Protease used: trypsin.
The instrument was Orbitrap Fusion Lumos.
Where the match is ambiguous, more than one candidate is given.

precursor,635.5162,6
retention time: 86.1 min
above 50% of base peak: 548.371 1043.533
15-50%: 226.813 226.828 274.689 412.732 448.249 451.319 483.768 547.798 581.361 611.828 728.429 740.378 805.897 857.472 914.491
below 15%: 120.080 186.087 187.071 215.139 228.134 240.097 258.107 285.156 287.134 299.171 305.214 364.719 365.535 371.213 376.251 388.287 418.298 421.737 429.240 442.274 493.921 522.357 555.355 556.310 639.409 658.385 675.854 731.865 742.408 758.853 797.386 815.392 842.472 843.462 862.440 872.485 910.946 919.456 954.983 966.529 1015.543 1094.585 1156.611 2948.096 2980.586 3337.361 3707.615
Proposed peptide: (+304.21)-HIGPDAAQQQEMLNAVGAQSLNALTGQIVPK(+304.21)
Chance of being right: 99%
Modifications: a TMTpro tag on the N-terminus and a TMTpro tag on K31 | Molecular formula: C153[13C]14H277N43[15N]4O51S | Matched intensity: 55% | Bonds covered: 15 of 30 | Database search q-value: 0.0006 | Observed mass: 3807.054 Da | Residues the ladder does not order: G3-D5, V16-V29
Peak annotations:
NA internal	186.087
DA internal	187.071
LT internal	215.139
LN internal	228.134
QE-H2O internal	240.097
QE internal	258.107
y2++	274.689
NAV internal	285.156
AQS internal	287.134
LNA internal	299.171
whole tag	305.214
b5++	412.732
b1+	442.274
b6++	448.249
y1+	451.319
b7++	483.768
b8++	547.798
y2+	548.371
b2+	555.355
b9++	611.828
b10++	675.854
b11-NH3++	731.865
b11++	740.378
b12-NH3++	797.386
b12++	805.897
b13++	862.440
b14-NH3++	910.946
b14++	919.456
b15++	954.983
b7+	966.529
b8+	1094.585